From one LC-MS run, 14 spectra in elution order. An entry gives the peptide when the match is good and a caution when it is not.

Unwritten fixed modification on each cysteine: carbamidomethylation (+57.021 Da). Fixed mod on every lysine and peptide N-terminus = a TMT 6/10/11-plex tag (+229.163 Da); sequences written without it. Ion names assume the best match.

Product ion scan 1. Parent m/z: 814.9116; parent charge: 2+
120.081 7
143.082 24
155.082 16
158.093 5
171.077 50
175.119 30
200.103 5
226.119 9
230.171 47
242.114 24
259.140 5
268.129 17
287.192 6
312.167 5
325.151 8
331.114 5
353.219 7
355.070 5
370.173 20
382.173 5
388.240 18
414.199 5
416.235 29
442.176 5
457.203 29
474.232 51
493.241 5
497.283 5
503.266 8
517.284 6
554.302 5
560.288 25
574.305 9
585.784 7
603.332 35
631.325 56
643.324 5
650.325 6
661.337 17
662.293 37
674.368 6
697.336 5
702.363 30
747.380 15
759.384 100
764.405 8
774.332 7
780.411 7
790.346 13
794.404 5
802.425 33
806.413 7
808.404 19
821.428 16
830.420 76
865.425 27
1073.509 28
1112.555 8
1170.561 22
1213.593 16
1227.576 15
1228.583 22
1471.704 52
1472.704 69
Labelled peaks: 158.093 [y1-NH3]; 175.119 [y1]; 230.171 [cleaved tag]; 474.232 [b2]; 702.363 [b4]; 759.384 [b5]; 806.413 [parent-NH3^2]; 1227.576 [b9]
Top hit: DEIDGMVTHNIR
Confidence: 0.25

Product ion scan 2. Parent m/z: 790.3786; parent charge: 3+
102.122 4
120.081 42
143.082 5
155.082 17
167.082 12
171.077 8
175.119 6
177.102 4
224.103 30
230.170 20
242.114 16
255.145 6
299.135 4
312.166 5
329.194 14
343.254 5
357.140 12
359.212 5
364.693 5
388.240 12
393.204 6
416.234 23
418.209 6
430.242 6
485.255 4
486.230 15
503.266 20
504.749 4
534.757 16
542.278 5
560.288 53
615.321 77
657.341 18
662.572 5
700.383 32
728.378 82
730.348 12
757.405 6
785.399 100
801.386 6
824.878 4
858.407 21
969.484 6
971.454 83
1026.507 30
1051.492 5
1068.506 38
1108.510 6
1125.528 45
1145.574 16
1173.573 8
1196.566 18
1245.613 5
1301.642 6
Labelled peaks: none
Top hit: not identified

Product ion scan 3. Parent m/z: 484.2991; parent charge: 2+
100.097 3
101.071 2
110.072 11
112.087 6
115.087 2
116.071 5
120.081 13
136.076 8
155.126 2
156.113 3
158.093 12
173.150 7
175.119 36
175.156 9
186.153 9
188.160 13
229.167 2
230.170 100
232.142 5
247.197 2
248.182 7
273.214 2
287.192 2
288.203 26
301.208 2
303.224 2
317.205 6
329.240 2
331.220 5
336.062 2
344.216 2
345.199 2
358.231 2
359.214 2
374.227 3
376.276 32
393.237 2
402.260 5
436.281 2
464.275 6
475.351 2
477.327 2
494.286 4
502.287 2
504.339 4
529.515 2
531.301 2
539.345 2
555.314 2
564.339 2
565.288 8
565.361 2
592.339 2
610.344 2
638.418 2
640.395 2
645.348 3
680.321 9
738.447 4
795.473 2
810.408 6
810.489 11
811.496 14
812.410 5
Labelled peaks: none
Top hit: no confident match

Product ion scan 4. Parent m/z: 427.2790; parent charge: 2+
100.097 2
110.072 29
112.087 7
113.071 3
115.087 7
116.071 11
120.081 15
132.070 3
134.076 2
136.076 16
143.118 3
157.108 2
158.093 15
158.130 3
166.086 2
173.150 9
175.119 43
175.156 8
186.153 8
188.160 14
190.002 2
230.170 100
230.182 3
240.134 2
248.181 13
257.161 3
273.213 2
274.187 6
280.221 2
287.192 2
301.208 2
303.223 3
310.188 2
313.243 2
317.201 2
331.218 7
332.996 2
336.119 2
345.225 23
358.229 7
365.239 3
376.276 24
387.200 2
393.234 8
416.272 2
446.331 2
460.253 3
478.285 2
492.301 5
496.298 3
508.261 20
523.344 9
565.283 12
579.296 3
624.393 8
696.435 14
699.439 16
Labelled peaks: none
Top hit: unidentified

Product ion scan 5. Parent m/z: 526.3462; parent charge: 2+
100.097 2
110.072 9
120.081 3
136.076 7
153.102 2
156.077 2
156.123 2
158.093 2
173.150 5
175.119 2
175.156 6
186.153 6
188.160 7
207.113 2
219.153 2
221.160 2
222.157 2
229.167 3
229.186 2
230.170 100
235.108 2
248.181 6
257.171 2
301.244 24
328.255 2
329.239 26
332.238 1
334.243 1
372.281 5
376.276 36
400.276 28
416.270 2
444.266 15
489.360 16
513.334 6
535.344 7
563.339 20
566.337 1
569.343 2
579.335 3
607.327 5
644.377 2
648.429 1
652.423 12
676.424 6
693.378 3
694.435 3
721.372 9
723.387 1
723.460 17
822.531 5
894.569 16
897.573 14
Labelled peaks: none
Top hit: not identified

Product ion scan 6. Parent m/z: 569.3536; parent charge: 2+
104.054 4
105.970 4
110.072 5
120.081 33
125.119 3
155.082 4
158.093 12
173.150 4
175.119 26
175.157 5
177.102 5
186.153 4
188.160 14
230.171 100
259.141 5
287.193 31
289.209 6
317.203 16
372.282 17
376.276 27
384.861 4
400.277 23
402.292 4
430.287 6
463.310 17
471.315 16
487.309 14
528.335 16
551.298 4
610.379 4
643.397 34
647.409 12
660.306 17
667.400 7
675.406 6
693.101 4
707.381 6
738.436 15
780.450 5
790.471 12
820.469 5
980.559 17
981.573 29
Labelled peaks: 120.081 [imm(F)]; 230.171 [cleaved tag]; 287.193 [b1]; 372.282 [a2]; 376.276 [y1]; 400.277 [b2]; 463.310 [y2]; 471.315 [b3]; 528.335 [b4]; 610.379 [y3]; 647.409 [a5]; 667.400 [y4]; 675.406 [b5]; 738.436 [y5]
Top hit: GIAGFSK
Confidence: 0.90
Calculated mass: 1136.6959 Da
Precursor error: -2.9 ppm
Taxon: Danio rerio
Order not fixed by the main ion series: none
Apparently also in the isolation window: SLGVGFATR, 2+, precursor 568.83. Ions: 175.119 [y1]; 430.287 [b2]; 487.309 [b3]; 551.298 [y5]; 643.397 [b5]; 707.381 [y7]; 790.471 [b6]; 820.469 [y8]

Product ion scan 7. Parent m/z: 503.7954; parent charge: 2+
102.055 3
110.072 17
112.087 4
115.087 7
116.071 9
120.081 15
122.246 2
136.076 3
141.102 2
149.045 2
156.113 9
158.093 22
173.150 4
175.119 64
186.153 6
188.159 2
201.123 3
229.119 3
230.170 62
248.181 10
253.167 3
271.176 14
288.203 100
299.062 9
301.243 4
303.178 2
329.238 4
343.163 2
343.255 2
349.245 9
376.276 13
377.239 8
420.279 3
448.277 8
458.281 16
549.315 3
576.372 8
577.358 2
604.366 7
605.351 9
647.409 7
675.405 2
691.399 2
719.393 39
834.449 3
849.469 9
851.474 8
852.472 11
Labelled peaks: 112.087 [imm(R-NH3)]; 120.081 [imm(F)]; 158.093 [y1-NH3]; 175.119 [y1]; 201.123 [int(DI-CO)]; 229.119 [int(DI)]; 230.170 [cleaved tag]; 271.176 [y2-NH3]; 288.203 [y2]; 343.163 [int(AGVD)]; 349.245 [a1]; 377.239 [b1]; 420.279 [a2]; 448.277 [b2]; 576.372 [a4]; 604.366 [b4]; 691.399 [a5]; 719.393 [b5]
Top hit: FAGVDIR
Confidence: 0.55

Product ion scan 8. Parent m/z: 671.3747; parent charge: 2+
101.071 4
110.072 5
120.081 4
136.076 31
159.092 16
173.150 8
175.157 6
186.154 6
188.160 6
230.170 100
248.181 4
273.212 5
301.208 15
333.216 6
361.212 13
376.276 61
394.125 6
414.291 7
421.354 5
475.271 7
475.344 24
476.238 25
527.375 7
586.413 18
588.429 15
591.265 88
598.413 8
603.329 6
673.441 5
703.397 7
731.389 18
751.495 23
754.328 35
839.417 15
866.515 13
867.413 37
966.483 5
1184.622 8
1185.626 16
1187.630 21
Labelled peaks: none
Top hit: no reliable match

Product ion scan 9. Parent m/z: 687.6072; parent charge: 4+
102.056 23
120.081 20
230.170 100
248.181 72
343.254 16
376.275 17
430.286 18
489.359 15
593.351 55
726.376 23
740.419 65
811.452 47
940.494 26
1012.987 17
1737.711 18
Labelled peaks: none
Top hit: none found

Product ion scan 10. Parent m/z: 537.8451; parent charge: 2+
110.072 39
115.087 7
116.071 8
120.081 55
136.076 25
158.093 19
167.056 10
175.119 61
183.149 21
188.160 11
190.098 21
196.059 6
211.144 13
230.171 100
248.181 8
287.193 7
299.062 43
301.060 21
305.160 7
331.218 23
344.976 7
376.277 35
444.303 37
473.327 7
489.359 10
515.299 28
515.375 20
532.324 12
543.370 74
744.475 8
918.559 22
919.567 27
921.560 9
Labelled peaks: 120.081 [imm(F)]; 158.093 [y1-NH3]; 175.119 [y1]; 183.149 [int(PL-CO)]; 211.144 [int(PL)]; 230.171 [cleaved tag]; 305.160 [y2-NH3]; 331.218 [b1]; 444.303 [b2]; 515.299 [y4-NH3]; 515.375 [a3]; 532.324 [y4]; 543.370 [b3]; 744.475 [y6]
Top hit: TLVPLFR
Confidence: 0.30

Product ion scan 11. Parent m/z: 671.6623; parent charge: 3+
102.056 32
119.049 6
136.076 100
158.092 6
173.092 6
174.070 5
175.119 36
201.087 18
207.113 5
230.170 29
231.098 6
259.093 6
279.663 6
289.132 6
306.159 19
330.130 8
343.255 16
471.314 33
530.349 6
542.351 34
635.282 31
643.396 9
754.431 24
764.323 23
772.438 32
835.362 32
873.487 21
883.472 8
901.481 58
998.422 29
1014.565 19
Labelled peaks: none
Top hit: unassigned

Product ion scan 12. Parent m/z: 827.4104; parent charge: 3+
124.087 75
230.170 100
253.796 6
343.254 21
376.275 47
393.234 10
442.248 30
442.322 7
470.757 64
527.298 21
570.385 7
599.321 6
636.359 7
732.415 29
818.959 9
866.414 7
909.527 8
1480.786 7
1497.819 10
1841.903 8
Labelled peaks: none
Top hit: unidentified

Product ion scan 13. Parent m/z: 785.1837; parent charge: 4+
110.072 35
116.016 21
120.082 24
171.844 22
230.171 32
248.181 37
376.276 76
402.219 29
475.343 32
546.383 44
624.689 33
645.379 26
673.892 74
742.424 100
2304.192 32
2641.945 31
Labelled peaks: none
Top hit: unknown

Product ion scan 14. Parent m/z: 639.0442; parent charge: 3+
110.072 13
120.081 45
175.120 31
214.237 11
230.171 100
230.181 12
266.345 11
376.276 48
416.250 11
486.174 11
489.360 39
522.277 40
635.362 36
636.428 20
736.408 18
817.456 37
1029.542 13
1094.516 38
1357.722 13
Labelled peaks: none
Top hit: no reliable match

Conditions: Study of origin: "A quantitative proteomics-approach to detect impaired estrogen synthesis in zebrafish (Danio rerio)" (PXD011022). The biological material was derived from Danio rerio. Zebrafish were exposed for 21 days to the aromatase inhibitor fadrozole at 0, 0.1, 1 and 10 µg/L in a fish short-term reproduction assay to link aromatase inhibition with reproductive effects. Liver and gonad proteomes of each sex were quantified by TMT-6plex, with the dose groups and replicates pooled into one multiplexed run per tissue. The sample: material: testis; time: 21 days exposure. Digestion enzyme: trypsin. Source instrument: Q Exactive.